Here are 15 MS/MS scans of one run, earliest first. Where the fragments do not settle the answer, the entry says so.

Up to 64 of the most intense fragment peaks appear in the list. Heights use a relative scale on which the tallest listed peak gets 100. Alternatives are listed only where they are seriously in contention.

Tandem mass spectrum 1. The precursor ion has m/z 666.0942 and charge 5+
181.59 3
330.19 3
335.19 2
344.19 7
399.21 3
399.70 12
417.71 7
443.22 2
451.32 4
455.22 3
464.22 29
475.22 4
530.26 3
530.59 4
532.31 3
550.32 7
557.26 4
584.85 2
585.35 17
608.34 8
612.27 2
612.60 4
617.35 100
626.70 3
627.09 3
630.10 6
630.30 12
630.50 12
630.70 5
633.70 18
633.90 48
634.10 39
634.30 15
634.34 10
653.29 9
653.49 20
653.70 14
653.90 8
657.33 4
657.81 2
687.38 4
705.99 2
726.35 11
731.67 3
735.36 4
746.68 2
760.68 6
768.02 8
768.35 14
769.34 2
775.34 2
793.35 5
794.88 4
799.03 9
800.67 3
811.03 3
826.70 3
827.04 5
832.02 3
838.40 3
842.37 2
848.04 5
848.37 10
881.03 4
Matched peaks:
ion	m/z
y3 +HSR	399.21
y7^2+	399.70
y8^2+ +E	464.22
y10^2+ +AD	557.26
y14^2+	775.34
y22^3+	793.35
b3 +[TMTpro]-GTS	550.32
b4 +H	687.38
b4^2+	344.19
b5^2+ +M[Oxidation]	417.71
b6^2+ +D	475.22
b15^3+	612.27
b20^3+	800.67
y8-H2O^2+	455.22
y14-H3PO4^2+	726.35
y15-H3PO4^2+	794.88
y16-H3PO4^2+	838.40
b3-H2O	532.31
b4-H2O^2+	335.19
precursor-CH4SO^5+	653.29
b15^3+ iso1	612.60
precursor-CH4SO^5+ iso1	653.49
precursor-CH4SO^5+ iso2	653.70
precursor-CH4SO^5+ iso3	653.90
Candidate: [TMTpro]-GTSHM[Oxidation]DSSSNQTSHGVIS[Phospho]ADEGRGEHSR
Match confidence: 80%
Alternatives: something unlisted 20%

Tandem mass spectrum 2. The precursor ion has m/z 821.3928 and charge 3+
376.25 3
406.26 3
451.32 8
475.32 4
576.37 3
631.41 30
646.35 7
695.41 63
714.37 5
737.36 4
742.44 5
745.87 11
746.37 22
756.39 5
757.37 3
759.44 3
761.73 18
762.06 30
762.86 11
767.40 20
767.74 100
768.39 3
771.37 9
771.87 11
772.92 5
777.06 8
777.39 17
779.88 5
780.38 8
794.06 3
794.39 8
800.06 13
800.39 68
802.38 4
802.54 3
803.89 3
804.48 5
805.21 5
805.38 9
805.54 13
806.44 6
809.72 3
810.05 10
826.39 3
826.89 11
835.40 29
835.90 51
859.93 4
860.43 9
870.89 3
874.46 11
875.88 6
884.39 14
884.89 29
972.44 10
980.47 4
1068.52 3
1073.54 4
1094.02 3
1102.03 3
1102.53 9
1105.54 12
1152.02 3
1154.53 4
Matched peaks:
ion	m/z
y1 +K[TMTpro]	451.32
y3 +PM[Oxidation]	695.41
y10^2+	745.87
y12^2+ +LD	859.93
b1 +[TMTpro]-T	406.26
b7	972.44
b14^2+	884.39
y3-CH4SO	631.41
y4-NH3	806.44
y10-NH3^2+	737.36
b5-H3PO4	646.35
b6-H3PO4	759.44
b7-H3PO4	874.46
b13-H3PO4^2+	771.37
b14-H3PO4^2+	835.40
b14-NH3^2+	875.88
precursor-CH4SO^3+	800.06
b13-H3PO4^2+ iso1	771.87
b14-H3PO4^2+ iso1	835.90
b14^2+ iso1	884.89
Candidate: [TMTpro]-TGGGS[Phospho]LDNNNTSHQPM[Oxidation]K[TMTpro]
Match confidence: 98%
Modifications: a TMTpro tag on the N-terminus, phosphorylation on S5, oxidation on M16 and a TMTpro tag on K17; Calculated monoisotopic mass: 2461.1554 Da; Share of listed intensity explained: 40%; Cleavages seen: 5 of 16; Residues the ladder does not order: G2-S5, L6-D7, N8-Q14, P15-M16

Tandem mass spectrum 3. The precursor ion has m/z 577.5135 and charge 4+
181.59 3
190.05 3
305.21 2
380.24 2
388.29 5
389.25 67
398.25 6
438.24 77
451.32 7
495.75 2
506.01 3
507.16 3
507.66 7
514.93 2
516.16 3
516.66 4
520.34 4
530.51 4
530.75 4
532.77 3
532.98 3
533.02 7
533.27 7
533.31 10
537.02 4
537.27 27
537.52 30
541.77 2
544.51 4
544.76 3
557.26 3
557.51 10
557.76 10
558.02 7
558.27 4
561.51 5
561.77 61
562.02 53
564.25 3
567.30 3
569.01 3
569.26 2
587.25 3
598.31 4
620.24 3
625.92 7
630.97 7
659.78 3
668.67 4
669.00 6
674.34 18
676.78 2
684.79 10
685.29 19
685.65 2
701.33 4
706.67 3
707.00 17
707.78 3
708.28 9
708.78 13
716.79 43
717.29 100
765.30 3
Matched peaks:
ion	m/z
y1 +K[TMTpro]	451.32
y4^2+ +TRS[Phospho]	438.24
y5^2+ +D	495.75
y14^3+	706.67
b1 +[Acetyl]-M[Oxidation]	190.05
b11^2+	716.79
y2-H3PO4	520.34
y4-H3PO4^2+	389.25
b11-H2O^2+	707.78
b11-NH3^2+	708.28
precursor-CH4SO^4+	561.51
whole tag	305.21
b11-NH3^2+ iso1	708.78
Candidate: [Acetyl]-M[Oxidation]NNHIC[Carbamidomethyl]AFRDDTRS[Phospho]K[TMTpro]
Match confidence: 80%
Alternatives: [Acetyl]-M[Oxidation]NNHIC[Carbamidomethyl]AFRDDT[Phospho]RSK[TMTpro] 10%
The doubt is over which residue is modified.

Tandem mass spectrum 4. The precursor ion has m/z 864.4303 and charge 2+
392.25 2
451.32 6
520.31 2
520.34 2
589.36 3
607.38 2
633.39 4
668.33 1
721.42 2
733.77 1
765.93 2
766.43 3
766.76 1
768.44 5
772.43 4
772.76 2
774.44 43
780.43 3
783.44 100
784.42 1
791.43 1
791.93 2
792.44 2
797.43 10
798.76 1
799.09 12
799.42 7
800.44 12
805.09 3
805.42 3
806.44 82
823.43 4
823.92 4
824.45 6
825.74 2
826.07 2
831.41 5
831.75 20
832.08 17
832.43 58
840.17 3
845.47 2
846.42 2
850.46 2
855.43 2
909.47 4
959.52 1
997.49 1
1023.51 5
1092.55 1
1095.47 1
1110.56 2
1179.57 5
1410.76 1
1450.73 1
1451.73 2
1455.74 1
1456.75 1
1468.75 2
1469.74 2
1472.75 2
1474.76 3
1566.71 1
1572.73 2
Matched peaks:
ion	m/z
y1 +K[TMTpro]	451.32
y6	1095.47
b1 +[TMTpro]-S	392.25
b2 +Q	520.31
b3 +L	633.39
b4 +M[Oxidation]	780.43
b5 +E	909.47
b6 +N	1023.51
y2-H3PO4	520.34
y3-H3PO4	607.38
y4-H3PO4	721.42
y5-H3PO4	850.46
y6-H3PO4	997.49
b5-CH4SO	845.47
b6-CH4SO	959.52
b8-H3PO4	1179.57
precursor-CH4SO^2+	832.43
precursor-H2O^2+	855.43
Candidate: [TMTpro]-SQLM[Oxidation]ENSS[Phospho]K[TMTpro]
Match confidence: 85%
Alternatives: something unlisted 15%
Modifications: a TMTpro tag on the N-terminus, oxidation on M4, phosphorylation on S8 and a TMTpro tag on K9; Calculated monoisotopic mass: 1726.8458 Da; Share of listed intensity explained: 21%; Cleavages seen: 7 of 8; Residues the ladder does not order: S7-S8

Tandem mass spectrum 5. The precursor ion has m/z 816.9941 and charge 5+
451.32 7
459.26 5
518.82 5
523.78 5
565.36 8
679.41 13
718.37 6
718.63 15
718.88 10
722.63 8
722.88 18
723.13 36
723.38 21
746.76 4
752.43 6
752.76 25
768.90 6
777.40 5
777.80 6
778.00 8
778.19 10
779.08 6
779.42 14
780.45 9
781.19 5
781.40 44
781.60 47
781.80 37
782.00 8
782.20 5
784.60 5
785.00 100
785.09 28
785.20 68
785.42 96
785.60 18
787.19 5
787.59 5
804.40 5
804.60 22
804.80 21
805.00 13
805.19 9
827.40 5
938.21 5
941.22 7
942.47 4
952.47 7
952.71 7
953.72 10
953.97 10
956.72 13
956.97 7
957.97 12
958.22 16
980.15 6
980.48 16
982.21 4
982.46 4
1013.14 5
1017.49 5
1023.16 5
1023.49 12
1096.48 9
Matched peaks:
ion	m/z
y1 +K[TMTpro]	451.32
y2 +N	565.36
y3 +N	679.41
y4 +T	780.45
y5^2+ +H	459.26
y6^2+ +E	523.78
b7-H3PO4	1096.48
Candidate: [TMTpro]-TM[Oxidation]ES[Phospho]ETDK[TMTpro]REHEANNTLSQEEHTNNK[TMTpro]
Match confidence: 35%
Alternatives: [TMTpro]-T[Phospho]M[Oxidation]ESETDK[TMTpro]REHEANNTLSQEEHTNNK[TMTpro] 35%; [TMTpro]-TM[Oxidation]ESET[Phospho]DK[TMTpro]REHEANNTLSQEEHTNNK[TMTpro] 5%; [TMTpro]-TM[Oxidation]ESETDK[TMTpro]REHEANNTLS[Phospho]QEEHTNNK[TMTpro] 5%; something unlisted 20%
The doubt is over which residue is modified.

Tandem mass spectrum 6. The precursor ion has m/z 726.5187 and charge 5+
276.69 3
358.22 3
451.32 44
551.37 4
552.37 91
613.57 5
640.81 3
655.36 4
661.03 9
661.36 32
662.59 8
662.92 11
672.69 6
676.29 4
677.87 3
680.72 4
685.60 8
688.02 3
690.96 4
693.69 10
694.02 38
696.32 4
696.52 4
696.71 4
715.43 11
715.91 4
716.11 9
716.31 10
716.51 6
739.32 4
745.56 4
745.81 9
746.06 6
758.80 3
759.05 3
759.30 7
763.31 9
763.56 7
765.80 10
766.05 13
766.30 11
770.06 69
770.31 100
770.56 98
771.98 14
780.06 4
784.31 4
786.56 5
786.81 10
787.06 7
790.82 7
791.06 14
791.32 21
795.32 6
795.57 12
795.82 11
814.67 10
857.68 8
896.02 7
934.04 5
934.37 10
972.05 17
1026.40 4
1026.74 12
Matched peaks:
ion	m/z
y1 +K[TMTpro]	451.32
y2 +T	552.37
y2^2+	276.69
y3 +Y	715.43
y3^2+	358.22
b12^3+	613.57
b13^3+ +F	662.59
b16^3+ +SLQ	771.98
b17^3+ +Q	814.67
b18^3+ +E	857.68
b19^3+ +D	896.02
b20^3+ +N	934.04
b21^3+ +N	972.05
b22^3+ +Y	1026.40
b13^3+ iso1	662.92
b20^3+ iso1	934.37
b22^3+ iso1	1026.74
Candidate: [TMTpro]-STHS[Phospho]HQS[Phospho]DHQNDFSLQQEDNNYTK[TMTpro]
Match confidence: 15%
Alternatives: [TMTpro]-S[Phospho]THS[Phospho]HQSDHQNDFSLQQEDNNYTK[TMTpro] 10%; [TMTpro]-S[Phospho]THSHQS[Phospho]DHQNDFSLQQEDNNYTK[TMTpro] 10%; [TMTpro]-STHS[Phospho]HQSDHQNDFS[Phospho]LQQEDNNYTK[TMTpro] 10%; something unlisted 55%
The doubt is over which residue is modified.

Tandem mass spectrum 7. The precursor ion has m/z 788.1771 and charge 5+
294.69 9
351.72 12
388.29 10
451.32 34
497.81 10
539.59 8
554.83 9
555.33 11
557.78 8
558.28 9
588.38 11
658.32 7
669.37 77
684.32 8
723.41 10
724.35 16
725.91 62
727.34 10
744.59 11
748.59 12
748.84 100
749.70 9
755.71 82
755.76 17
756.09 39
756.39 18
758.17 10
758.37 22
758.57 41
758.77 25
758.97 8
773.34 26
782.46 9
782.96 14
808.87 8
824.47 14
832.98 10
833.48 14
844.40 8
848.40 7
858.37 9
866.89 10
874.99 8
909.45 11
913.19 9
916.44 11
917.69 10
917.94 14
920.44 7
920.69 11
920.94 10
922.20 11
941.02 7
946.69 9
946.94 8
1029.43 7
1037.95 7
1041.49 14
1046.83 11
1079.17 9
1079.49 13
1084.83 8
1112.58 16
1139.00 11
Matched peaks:
ion	m/z
y1 +K[TMTpro]	451.32
y2 +H	588.38
y2^2+	294.69
y3^2+ +N	351.72
b3^2+ +[TMTpro]-K[TMTpro]QE	497.81
b4^2+ +N	554.83
b6^2+ +ND	669.37
b7^2+ +I	725.91
b8^2+ +L	782.46
b9^2+ +T	832.98
y7-H3PO4^2+	557.78
y10-H3PO4^2+	727.34
y11-H3PO4^2+	808.87
b9-NH3^2+	824.47
b10-NH3^2+	874.99
b4^2+ iso1	555.33
y7-H3PO4^2+ iso1	558.28
b8^2+ iso1	782.96
b9^2+ iso1	833.48
Candidate: [TMTpro]-K[TMTpro]QENNDILTTNNNDYSHDNS[Phospho]NDNHK[TMTpro]
Match confidence: 75%
Alternatives: [TMTpro]-K[TMTpro]QENNDILTTNNNDYS[Phospho]HDNSNDNHK[TMTpro] 20%
The doubt is over which residue is modified.

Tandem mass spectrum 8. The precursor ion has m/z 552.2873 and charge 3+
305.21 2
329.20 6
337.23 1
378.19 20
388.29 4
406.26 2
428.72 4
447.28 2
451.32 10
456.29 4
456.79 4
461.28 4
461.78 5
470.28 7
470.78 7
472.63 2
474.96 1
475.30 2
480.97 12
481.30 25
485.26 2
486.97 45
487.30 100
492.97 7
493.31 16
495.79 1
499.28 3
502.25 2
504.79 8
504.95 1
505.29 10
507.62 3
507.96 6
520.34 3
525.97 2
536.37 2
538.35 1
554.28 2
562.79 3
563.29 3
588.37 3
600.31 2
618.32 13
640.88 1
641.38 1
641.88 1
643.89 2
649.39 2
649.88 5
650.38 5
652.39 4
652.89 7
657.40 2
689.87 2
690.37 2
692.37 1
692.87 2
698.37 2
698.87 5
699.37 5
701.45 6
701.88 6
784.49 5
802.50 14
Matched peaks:
ion	m/z
y1 +K[TMTpro]	451.32
y2 +S[Phospho]	618.32
y3^2+ +H	378.19
y4^2+ +T	428.72
y5^2+ +L	485.26
b1 +[TMTpro]-T	406.26
y2-H3PO4	520.34
y2-H2O	600.31
y3-H3PO4	657.40
y3-H3PO4^2+	329.20
b3-H3PO4	588.37
b4-H3PO4	701.45
b5-H3PO4	802.50
b6-H3PO4^2+	470.28
whole tag	305.21
b6-H3PO4^2+ iso1	470.78
Candidate: [TMTpro]-TLS[Phospho]LTHS[Phospho]K[TMTpro]
Match confidence: 90%
Alternatives: [TMTpro]-T[Phospho]LSLTHS[Phospho]K[TMTpro] 5%
The doubt is over which residue is modified.
Modifications: a TMTpro tag on the N-terminus, phosphorylation on S3, phosphorylation on S7 and a TMTpro tag on K8; Calculated monoisotopic mass: 1653.8389 Da; Share of listed intensity explained: 23%; Cleavages seen: 6 of 7; Residues the ladder does not order: L2-S3

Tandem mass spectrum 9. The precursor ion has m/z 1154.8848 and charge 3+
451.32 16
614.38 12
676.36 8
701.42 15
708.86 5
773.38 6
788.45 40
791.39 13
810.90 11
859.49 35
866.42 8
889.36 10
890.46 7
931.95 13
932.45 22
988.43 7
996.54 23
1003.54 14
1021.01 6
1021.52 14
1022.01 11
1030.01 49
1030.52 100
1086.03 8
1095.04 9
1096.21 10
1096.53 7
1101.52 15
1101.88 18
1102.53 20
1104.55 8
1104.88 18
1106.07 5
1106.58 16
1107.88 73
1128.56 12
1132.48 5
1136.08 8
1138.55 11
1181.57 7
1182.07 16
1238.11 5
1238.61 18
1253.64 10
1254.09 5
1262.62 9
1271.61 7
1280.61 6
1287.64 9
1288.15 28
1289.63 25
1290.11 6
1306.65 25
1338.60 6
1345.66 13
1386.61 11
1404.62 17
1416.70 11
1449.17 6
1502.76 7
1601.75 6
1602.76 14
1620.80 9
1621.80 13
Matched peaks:
ion	m/z
y1 +K[TMTpro]	451.32
y2 +Y	614.38
y3 +S	701.42
y4 +S	788.45
y5 +A	859.49
y6 +H	996.54
y8 +EQ	1253.64
y9 +Y	1416.70
y9^2+	708.86
y11 +GF	1620.80
y11^2+	810.90
y13^2+ +NQ	931.95
y15^2+ +PV	1030.01
y18^2+ +SSE	1181.57
y19^2+ +L	1238.11
y20^2+ +V	1287.64
b5	889.36
b6 +V	988.43
b7 +L	1101.52
b10 +SSE	1404.62
y12-NH3^2+	866.42
y15-H2O^2+	1021.01
b4-H3PO4	676.36
b5-H3PO4	791.39
b6-H3PO4	890.46
b7-H3PO4	1003.54
b10-H3PO4	1306.65
b10-H2O	1386.61
b12-H3PO4	1502.76
y13^2+ iso1	932.45
y15^2+ iso1	1030.52
y18^2+ iso1	1182.07
y20^2+ iso1	1288.15
y11 iso1	1621.80
Candidate: [TMTpro]-SNTS[Phospho]DVLSSEPVNQGFYEQHASSYK[TMTpro]
Match confidence: 40%
Alternatives: [TMTpro]-S[Phospho]NTSDVLSSEPVNQGFYEQHASSYK[TMTpro] 40%; [TMTpro]-SNT[Phospho]SDVLSSEPVNQGFYEQHASSYK[TMTpro] 20%
The doubt is over which residue is modified.

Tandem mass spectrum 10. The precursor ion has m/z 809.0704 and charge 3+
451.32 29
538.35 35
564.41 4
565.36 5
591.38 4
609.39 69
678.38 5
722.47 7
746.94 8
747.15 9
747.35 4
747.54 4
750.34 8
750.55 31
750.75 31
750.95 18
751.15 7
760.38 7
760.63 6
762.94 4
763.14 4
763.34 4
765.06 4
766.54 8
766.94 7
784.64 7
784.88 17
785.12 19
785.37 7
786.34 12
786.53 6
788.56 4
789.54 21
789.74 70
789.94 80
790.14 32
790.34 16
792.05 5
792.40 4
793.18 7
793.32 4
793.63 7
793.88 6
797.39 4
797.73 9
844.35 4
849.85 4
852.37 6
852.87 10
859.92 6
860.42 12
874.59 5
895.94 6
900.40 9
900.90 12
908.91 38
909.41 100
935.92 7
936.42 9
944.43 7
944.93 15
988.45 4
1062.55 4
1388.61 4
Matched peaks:
ion	m/z
y1 +K[TMTpro]	451.32
y2 +S	538.35
y3 +A	609.39
y4 +I	722.47
b3 +[TMTpro]-EML	678.38
b9	1388.61
y3-H2O	591.38
b7-H3PO4	1062.55
Candidate: [TMTpro]-EMLS[Phospho]DSLNNSNNIASK[TMTpro]
Match confidence: 50%
Alternatives: [TMTpro]-EMLSDS[Phospho]LNNSNNIASK[TMTpro] 35%; [TMTpro]-EMLSDSLNNS[Phospho]NNIASK[TMTpro] 5%
The doubt is over which residue is modified.

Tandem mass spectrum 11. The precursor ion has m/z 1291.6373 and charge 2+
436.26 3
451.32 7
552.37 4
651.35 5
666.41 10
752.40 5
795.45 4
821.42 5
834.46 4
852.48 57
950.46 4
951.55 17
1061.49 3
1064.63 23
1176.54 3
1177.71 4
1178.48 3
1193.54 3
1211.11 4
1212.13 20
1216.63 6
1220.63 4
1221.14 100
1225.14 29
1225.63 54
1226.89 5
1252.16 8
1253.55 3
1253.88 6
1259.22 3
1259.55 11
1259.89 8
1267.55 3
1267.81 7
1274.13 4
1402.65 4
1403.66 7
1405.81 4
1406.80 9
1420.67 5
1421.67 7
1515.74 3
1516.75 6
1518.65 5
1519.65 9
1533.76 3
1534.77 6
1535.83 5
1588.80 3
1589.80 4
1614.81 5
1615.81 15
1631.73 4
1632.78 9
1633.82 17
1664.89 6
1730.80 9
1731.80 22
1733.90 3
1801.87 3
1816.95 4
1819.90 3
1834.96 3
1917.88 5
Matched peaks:
ion	m/z
y1 +K[TMTpro]	451.32
y2 +T	552.37
y3 +N	666.41
y4 +E	795.45
y5 +G	852.48
y6 +V	951.55
y7 +L	1064.63
y8 +I	1177.71
y10 +NN	1405.81
b1 +[TMTpro]-M	436.26
b3 +NT	651.35
b4 +T	752.40
b10	1518.65
b11 +L	1631.73
b12 +V	1730.80
y5-H2O	834.46
b5-H3PO4	821.42
b6-H3PO4	950.46
b8-H3PO4	1193.54
b10-H3PO4	1420.67
b11-H3PO4	1533.76
b10-H3PO4 iso1	1421.67
Candidate: [TMTpro]-MNTTS[Phospho]EENNILVGENTK[TMTpro]
Match confidence: 95%
Modifications: a TMTpro tag on the N-terminus, phosphorylation on S5 and a TMTpro tag on K17; Calculated monoisotopic mass: 2581.2592 Da; Share of listed intensity explained: 31%; Cleavages seen: 12 of 16; Residues the ladder does not order: N2-T3, S5-E7

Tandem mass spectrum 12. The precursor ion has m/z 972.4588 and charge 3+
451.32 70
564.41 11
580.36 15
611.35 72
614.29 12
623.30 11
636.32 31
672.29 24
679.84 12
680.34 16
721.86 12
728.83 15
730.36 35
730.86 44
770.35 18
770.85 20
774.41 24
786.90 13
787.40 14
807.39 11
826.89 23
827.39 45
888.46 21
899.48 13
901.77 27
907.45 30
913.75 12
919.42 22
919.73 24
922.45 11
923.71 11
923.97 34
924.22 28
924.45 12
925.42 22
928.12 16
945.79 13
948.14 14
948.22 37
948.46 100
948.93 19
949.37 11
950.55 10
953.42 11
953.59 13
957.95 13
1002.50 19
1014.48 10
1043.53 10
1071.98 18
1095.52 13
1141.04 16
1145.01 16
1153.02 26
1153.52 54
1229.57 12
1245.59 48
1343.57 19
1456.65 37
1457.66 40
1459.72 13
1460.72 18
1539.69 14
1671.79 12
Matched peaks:
ion	m/z
y1 +K[TMTpro]	451.32
y2 +C[Carbamidomethyl]	611.35
y3 +Y	774.41
y4 +N	888.46
y5 +N	1002.50
y7 +DQ	1245.59
y7^2+	623.30
y8^2+ +L	679.84
y9 +T	1459.72
y9^2+	730.36
y10^2+ +L	786.90
b3 +[TMTpro]-DSE	636.32
b9	1343.57
b10 +L	1456.65
y7-H2O^2+	614.29
b11-H2O	1539.69
y8^2+ iso1	680.34
y9^2+ iso1	730.86
y10^2+ iso1	787.40
b10 iso1	1457.66
y9 iso1	1460.72
Candidate: [TMTpro]-DSEPS[Phospho]SENLLTLDQNNYC[Carbamidomethyl]K[TMTpro]
Match confidence: 50%
Alternatives: [TMTpro]-DSEPSS[Phospho]ENLLTLDQNNYC[Carbamidomethyl]K[TMTpro] 45%
The doubt is over which residue is modified.

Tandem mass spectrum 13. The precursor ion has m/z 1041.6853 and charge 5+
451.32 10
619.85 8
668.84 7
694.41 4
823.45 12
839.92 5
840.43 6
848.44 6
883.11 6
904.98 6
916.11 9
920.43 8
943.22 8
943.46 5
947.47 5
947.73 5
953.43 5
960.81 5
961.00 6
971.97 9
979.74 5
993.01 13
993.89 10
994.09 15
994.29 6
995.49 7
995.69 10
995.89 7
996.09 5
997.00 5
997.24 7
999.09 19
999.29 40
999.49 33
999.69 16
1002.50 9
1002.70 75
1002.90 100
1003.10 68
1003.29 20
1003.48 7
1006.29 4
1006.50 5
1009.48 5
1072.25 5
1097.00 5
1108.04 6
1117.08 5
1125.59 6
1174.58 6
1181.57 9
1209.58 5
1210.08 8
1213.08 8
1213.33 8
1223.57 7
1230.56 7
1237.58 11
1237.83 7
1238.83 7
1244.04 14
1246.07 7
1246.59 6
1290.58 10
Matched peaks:
ion	m/z
y1 +K[TMTpro]	451.32
y3 +NE	694.41
y4 +E	823.45
y15^2+	1230.56
b6^2+	668.84
b9^2+ +IND	839.92
b15^2+	1174.58
y8-H3PO4	1223.57
y15-H3PO4^2+	1181.57
b6-H3PO4^2+	619.85
b10-H3PO4^2+	848.44
b11-H3PO4^2+	904.98
b15-H3PO4^2+	1125.59
b9^2+ iso1	840.43
Candidate: [TMTpro]-K[TMTpro]SETS[Phospho]DINDDLINVDMHEFSNNEK[TMTpro]DESS[Phospho]DENEK[TMTpro]
Match confidence: 20%
Alternatives: [TMTpro]-K[TMTpro]S[Phospho]ETSDINDDLINVDMHEFSNNEK[TMTpro]DESS[Phospho]DENEK[TMTpro] 15%; [TMTpro]-K[TMTpro]SETS[Phospho]DINDDLINVDMHEFSNNEK[TMTpro]DES[Phospho]SDENEK[TMTpro] 15%; [TMTpro]-K[TMTpro]S[Phospho]ETSDINDDLINVDMHEFSNNEK[TMTpro]DES[Phospho]SDENEK[TMTpro] 15%; something unlisted 35%
The doubt is over which residue is modified.

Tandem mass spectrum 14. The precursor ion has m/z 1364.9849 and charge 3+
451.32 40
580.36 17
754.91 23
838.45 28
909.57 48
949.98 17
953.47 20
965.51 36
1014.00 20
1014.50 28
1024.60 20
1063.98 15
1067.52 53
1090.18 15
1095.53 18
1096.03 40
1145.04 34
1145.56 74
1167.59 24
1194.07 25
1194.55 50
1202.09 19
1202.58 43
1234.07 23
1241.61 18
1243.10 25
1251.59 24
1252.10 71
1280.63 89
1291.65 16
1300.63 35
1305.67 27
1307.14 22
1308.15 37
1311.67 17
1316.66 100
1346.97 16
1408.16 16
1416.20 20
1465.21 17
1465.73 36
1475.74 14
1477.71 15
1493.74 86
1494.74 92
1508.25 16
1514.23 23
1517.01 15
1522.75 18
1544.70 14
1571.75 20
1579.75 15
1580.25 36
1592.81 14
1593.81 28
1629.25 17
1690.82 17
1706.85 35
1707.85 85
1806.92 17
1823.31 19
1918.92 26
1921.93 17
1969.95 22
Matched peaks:
ion	m/z
y1 +K[TMTpro]	451.32
y2 +E	580.36
y4 +EE	838.45
y5 +D	953.47
y6 +N	1067.52
y8 +NV	1280.63
y10 +NV	1493.74
y11 +V	1592.81
y12 +N	1706.85
b3 +[TMTpro]-K[TMTpro]GD	909.57
b6 +NTS[Phospho]	1291.65
y10-H2O	1475.74
b9-H3PO4^2+	754.91
b13-H3PO4^2+	1014.00
b14-H3PO4^2+	1095.53
b16-H3PO4^2+	1202.09
b13-H3PO4^2+ iso1	1014.50
b14-H3PO4^2+ iso1	1096.03
b16-H3PO4^2+ iso1	1202.58
y10 iso1	1494.74
Candidate: [TMTpro]-K[TMTpro]GDNTS[Phospho]LSDMEEEYVNVNVNVNDEEEK[TMTpro]
Match confidence: 45%
Alternatives: [TMTpro]-K[TMTpro]GDNT[Phospho]SLSDMEEEYVNVNVNVNDEEEK[TMTpro] 30%; [TMTpro]-K[TMTpro]GDNTSLS[Phospho]DMEEEYVNVNVNVNDEEEK[TMTpro] 25%
The doubt is over which residue is modified.

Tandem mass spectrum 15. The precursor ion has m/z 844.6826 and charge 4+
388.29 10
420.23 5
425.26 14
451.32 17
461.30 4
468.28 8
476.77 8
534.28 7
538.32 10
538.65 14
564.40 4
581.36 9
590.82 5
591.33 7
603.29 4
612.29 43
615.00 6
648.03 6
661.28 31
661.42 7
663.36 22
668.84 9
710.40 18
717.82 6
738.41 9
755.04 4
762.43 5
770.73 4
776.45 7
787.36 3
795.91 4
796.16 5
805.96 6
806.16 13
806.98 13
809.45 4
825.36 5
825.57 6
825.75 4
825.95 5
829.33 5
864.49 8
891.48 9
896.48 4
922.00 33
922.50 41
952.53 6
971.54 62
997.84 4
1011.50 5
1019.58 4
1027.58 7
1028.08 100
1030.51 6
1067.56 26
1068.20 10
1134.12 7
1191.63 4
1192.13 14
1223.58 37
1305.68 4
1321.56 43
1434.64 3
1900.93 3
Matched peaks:
ion	m/z
y3 +HIR	425.26
y11	1321.56
y11^2+	661.28
y12 +L	1434.64
y12^2+	717.82
b1 +[TMTpro]-Y	468.28
b2 +L	581.36
b3 +E	710.40
b5 +EL	952.53
b6 +D	1067.56
b8^2+ +IK[TMTpro]	806.98
b9^2+ +D	864.49
b10^2+ +D	922.00
b11^2+ +V	971.54
b12^2+ +L	1028.08
b14^2+ +PD	1134.12
b15^2+ +D	1191.63
y6-H3PO4	738.41
y7-H3PO4	809.45
y8-H3PO4	896.48
y9-H3PO4	1011.50
y11-H3PO4	1223.58
y11-H3PO4^2+	612.29
y12-H3PO4^2+	668.84
internal-DIK[TMTpro]	661.42
internal-K[TMTpro]DD	663.36
internal-K[TMTpro]DDV	762.43
internal-DIK[TMTpro]D	776.45
b10^2+ iso1	922.50
Candidate: [TMTpro]-YLEELDIK[TMTpro]DDVLPDDSAS[Phospho]MIHIR
Match confidence: 95%
Modifications: a TMTpro tag on the N-terminus, a TMTpro tag on K8 and phosphorylation on S18; Calculated monoisotopic mass: 3374.6966 Da; Share of listed intensity explained: 72%; Cleavages seen: 13 of 22; Residues the ladder does not order: E4-L5, I7-K8, P13-D14, S16-I20, H21-R23

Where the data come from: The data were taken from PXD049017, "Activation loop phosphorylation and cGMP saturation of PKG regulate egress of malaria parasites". The analysed material came from Plasmodium falciparum 3D7. The sample: strain: 3D7; material: schizonts; treatment: compound 2 for 2 h then washout for 15 min; extract: phosphopeptides (SMOAC TiO2 and Fe-NTA), high pH reversed-phase fraction; tmt mix: PKG-GFP control, pkg T695A and pkg T695E lines (rapamycin treated), 3 biological x 2 technical replicates; fraction: 4. Protease for the digest: trypsin. MS/MS on Orbitrap Eclipse, fragmentation by CID.